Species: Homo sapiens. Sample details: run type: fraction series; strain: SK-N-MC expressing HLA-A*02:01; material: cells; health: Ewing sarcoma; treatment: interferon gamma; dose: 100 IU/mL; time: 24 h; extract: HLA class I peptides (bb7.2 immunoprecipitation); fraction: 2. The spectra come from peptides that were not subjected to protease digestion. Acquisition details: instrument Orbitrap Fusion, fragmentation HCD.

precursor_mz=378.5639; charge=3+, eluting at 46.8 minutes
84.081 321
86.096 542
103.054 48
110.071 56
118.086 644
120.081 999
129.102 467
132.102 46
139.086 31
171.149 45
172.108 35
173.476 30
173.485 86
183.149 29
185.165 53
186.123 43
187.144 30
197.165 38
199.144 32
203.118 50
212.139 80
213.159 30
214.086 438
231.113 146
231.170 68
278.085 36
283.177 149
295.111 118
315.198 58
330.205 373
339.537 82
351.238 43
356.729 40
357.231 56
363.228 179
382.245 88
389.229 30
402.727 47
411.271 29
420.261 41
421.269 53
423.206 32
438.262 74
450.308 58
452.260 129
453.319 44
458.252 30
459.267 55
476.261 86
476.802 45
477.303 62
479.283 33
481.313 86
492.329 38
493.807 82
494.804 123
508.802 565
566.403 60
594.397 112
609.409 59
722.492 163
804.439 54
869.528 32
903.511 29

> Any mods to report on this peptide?
Yes, the peptide carries oxidation on M2.

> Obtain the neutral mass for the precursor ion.
Taking the proton mass 1.00728 off the m/z and then multiplying by 3 gives 1132.670 Da.

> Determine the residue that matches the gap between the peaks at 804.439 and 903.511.
That is a gap of 99.072, so it matches valine (V) (residue mass 99.068).

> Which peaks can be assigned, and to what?
118.086 y1 +V; 231.170 y2 +L; 493.807 y9^2; 295.111 b2 +FM[Oxidation]; 423.206 b3 +K; 804.439 b7; 402.727 b7^2; 903.511 b8 +V; 452.260 b8^2; 508.802 b9^2 +L; 213.159 y2-H2O; 231.113 b2-CH4SO; 357.231 precursor-CH4SO^3; 171.149 int VV-CO; 186.123 int GK; 199.144 int VV; 283.177 int KPG; 382.245 int PGKV; 411.271 int KPGK; 481.313 int PGKVV; 594.397 int PGKVVL; 84.081 K-NH3 immonium; 86.096 L/I immonium; 120.081 F immonium

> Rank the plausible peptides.
* FM[Oxidation]KPGKVVLV: 0.99

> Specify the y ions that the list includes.
y1, y2 and y9.

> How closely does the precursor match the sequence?
The calculated m/z comes out at 378.5632, for an error of +1.8 ppm.